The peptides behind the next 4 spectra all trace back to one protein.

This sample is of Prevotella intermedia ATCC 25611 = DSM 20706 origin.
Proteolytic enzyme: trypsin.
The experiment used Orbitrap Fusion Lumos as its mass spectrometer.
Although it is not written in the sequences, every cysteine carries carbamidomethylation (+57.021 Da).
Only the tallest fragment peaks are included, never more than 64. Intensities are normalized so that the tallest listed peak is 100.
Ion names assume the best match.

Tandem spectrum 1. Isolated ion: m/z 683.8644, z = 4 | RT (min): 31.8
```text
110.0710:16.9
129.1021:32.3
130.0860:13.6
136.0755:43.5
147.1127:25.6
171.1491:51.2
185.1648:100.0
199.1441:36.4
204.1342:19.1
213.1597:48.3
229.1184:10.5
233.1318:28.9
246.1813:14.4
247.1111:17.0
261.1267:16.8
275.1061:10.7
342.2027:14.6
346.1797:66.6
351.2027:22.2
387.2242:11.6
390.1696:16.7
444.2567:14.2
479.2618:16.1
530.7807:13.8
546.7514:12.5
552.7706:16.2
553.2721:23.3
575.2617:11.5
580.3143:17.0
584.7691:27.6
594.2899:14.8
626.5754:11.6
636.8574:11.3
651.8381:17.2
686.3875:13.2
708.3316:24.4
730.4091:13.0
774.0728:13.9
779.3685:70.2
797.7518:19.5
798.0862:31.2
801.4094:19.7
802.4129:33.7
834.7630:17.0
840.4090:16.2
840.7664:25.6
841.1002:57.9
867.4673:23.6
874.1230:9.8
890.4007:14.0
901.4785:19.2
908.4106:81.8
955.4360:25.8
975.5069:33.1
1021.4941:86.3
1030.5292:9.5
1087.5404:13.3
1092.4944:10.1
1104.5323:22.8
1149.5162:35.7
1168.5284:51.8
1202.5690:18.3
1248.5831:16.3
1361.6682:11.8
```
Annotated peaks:
147.1127	y1
246.1813	y2
840.4090	y8
955.4360	y9
1092.4944	y10
546.7514	y10(2+)
1149.5162	y11
575.2617	y11(2+)
1248.5831	y12
1361.6682	y13
975.5069	y19(2+)
774.0728	y23(3+)
797.7518	y24(3+)
840.7664	y25(3+)
213.1597	b2
342.2027	b3
636.8574	b13(2+)
686.3875	b14(2+)
129.1021	y1-H2O
130.0860	y1-NH3
1030.5292	y20-H2O(2+)
185.1648	a2
110.0710	imm H
136.0755	imm Y
798.0862	y24(3+) M+1
841.1002	y25(3+) M+1
Shortlist:
* IVEAGGKQPHLAAVLVGHDGGSETYVK, 99%
Further peaks fit a co-eluting peptide: VVM[+15.9949]LEANDQFGK [z=2] - b2 199.1441, y2 204.1342, b3 346.1797, y3 351.2027, y4 479.2618, y5 594.2899, y6 708.3316, y7 779.3685, y8 908.4106, y9 1021.4941, y10 1168.5284

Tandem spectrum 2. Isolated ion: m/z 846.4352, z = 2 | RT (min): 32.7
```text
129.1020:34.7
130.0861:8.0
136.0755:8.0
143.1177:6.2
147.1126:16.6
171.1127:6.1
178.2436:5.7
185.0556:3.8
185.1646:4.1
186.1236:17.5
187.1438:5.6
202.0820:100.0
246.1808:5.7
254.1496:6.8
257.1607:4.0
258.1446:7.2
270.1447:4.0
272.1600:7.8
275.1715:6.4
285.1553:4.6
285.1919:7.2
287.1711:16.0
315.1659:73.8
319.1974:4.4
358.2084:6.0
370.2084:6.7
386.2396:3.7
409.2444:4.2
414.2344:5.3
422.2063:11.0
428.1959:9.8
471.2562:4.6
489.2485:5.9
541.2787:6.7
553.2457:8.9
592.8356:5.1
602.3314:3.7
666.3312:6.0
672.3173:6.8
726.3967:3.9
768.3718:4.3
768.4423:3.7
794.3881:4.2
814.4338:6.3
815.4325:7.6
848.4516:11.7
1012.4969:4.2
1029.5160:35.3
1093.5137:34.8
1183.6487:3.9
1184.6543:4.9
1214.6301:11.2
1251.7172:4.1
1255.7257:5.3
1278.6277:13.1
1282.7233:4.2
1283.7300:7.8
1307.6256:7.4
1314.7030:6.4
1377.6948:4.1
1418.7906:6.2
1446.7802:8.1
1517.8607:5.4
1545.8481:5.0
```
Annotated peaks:
147.1126	y1
275.1715	y2
422.2063	y3
553.2457	y4
666.3312	y5
794.3881	y6
1093.5137	y9
1278.6277	y11
1377.6948	y12
202.0820	b2
315.1659	b3
414.2344	b4
471.2562	b5
129.1020	y1-H2O
130.0861	y1-NH3
257.1607	y2-H2O
258.1446	y2-NH3
358.2084	y3-CH4SO
489.2485	y4-CH4SO
602.3314	y5-CH4SO
1029.5160	y9-CH4SO
1214.6301	y11-CH4SO
185.0556	b2-NH3
287.1711	a3
386.2396	a4
814.4338	precursor-CH4SO(2+)
186.1236	int. GK
285.1919	int. VGK
428.1959	int. PMAQ
541.2787	int. PMAQL
672.3173	int. PMAQLM
Shortlist:
* SNIVGKPMAQLMM[+15.9949]QK, 90%
* SNIVGKPMAQLM[+15.9949]MQK, 5%
The peaks do not settle the modification site.

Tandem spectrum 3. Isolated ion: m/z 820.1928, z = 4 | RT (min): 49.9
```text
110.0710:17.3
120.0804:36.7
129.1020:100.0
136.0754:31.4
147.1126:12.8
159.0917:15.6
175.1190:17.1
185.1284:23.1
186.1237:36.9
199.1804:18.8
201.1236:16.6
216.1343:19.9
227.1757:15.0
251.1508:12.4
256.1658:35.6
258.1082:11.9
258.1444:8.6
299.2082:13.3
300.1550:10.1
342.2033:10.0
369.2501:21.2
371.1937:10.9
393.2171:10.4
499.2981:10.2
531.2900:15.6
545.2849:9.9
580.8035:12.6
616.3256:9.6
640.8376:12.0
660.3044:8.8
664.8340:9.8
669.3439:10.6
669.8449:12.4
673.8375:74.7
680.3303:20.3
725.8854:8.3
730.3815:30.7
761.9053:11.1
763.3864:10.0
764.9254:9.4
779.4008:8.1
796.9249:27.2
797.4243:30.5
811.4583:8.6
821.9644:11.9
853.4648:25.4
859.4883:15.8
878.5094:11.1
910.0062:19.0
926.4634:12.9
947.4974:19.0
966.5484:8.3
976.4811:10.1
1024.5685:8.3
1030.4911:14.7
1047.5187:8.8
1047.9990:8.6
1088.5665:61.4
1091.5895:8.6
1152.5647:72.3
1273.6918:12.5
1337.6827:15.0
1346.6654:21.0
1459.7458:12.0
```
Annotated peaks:
147.1126	y1
393.2171	y3
680.3303	y6
779.4008	y7
926.4634	y8
1152.5647	y10
640.8376	y11(2+)
1337.6827	y12
669.3439	y12(2+)
725.8854	y13(2+)
796.9249	y15(2+)
853.4648	y16(2+)
910.0062	y17(2+)
966.5484	y18(2+)
216.1343	b2
159.0917	b3(2+)
976.4811	b8
545.2849	b9(2+)
580.8035	b10(2+)
616.3256	b11(2+)
1346.6654	b12
673.8375	b12(2+)
1459.7458	b13
730.3815	b13(2+)
129.1020	y1-H2O
1088.5665	y10-CH4SO
764.9254	y15-CH4SO(2+)
300.1550	b3-NH3
664.8340	b12-H2O(2+)
185.1284	int. LA
186.1237	int. GK
199.1804	int. II-CO
201.1236	int. VT
227.1757	int. II
256.1658	int. LAA
258.1082	int. AAD
258.1444	int. KE
299.2082	int. IGK
342.2033	int. DII
369.2501	int. IIAA
371.1937	int. LAAD
120.0804	imm F
669.8449	y12(2+) M+1
797.4243	y15(2+) M+1
Shortlist:
* SKTLKEECLAADIIIAAIGKPEFVTADM[+15.9949]VK, 99%

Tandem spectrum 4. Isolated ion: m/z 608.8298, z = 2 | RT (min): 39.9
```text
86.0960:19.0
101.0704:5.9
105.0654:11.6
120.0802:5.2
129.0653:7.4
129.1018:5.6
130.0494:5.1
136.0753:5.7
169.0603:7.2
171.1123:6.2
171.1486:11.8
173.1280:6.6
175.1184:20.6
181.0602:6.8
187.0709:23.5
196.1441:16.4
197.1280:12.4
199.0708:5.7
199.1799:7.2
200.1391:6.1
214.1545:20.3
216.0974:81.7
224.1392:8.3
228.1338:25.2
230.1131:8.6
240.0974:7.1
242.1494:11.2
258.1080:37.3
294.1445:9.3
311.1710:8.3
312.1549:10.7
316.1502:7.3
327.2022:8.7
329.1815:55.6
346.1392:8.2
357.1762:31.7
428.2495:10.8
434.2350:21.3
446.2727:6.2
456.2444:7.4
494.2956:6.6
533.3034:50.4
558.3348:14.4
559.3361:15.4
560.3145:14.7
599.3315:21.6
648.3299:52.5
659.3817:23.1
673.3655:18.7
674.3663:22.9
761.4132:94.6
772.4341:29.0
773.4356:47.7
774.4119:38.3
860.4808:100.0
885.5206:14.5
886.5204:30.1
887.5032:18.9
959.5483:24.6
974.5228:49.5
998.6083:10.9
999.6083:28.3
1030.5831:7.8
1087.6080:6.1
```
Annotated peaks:
175.1184	y1
434.2350	y4
533.3034	y5
648.3299	y6
761.4132	y7
860.4808	y8
959.5483	y9
1030.5831	y10
1087.6080	y11
187.0709	b2
258.1080	b3
357.1762	b4
456.2444	b5
169.0603	b2-H2O
240.0974	b3-H2O
230.1131	a3
428.2495	a5
228.1338	int. GAV
327.2022	int. GAVV
86.0960	imm L/I
Shortlist:
* EGAVVLDVGTTR, 99%
Further peaks fit a co-eluting peptide: QLSIDVNALSR [z=2] - b2 242.1494, b3 329.1815, y4 446.2727, y5 560.3145, y6 659.3817, y7 774.4119, y9 974.5228

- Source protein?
  Bifunctional protein FolD (folD, A0A0S3UI34).

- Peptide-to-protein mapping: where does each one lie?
  IVEAGGKQPHLAAVLVGHDGGSETYVK (26-52), SNIVGKPMAQLMMQK (168-182), SKTLKEECLAADIIIAAIGKPEFVTADMVK (196-225), EGAVVLDVGTTR (226-237).

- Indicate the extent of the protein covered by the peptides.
  29% of the protein: 84 of 294 residues.